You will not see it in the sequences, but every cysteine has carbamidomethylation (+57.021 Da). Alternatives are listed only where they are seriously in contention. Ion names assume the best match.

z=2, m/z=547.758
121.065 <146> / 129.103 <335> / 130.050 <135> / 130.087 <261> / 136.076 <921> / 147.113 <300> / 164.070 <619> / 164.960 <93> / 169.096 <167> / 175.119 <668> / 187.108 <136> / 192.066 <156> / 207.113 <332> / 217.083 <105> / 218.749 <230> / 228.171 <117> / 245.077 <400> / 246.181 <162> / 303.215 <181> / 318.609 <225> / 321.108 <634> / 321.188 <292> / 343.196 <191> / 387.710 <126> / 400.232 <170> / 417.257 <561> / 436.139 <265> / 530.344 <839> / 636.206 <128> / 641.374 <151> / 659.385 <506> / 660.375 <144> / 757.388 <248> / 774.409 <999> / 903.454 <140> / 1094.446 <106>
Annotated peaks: 175.119: y1, 303.215: y2, 417.257: y3, 530.344: y4, 659.385: y5, 774.409: y6, 387.710: y6^2, 903.454: y7, 192.066: b1, 321.108: b2, 436.139: b3, 400.232: y3-17, 641.374: y5-18, 321.188: y5-18^2, 757.388: y6-17, 164.070: a1, 217.083: internal ED-28, 245.077: internal ED, 136.076: immonium Y
Hits:
* (+27.99)-YEDEINKR (0.90)
Modified residues: formylation on the N-terminus
Formula: C46H71N13O18
Theoretical neutral mass: 1093.5040 Da
Intensity explained: 71%
Backbone bonds with an ion: 7 of 7
Measured neutral mass: 1093.501 Da
Order not shown by the fragments: none

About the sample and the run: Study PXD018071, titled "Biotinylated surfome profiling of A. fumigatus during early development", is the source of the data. Taxonomy: Aspergillus fumigatus CEA10. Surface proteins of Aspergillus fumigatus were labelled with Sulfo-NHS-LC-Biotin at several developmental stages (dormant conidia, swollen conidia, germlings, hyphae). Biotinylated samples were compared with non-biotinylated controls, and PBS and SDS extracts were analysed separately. Sample details: strain: CEA10; extract: SDS buffer extract. The protease used was trypsin. Acquisition instrument: Q Exactive HF.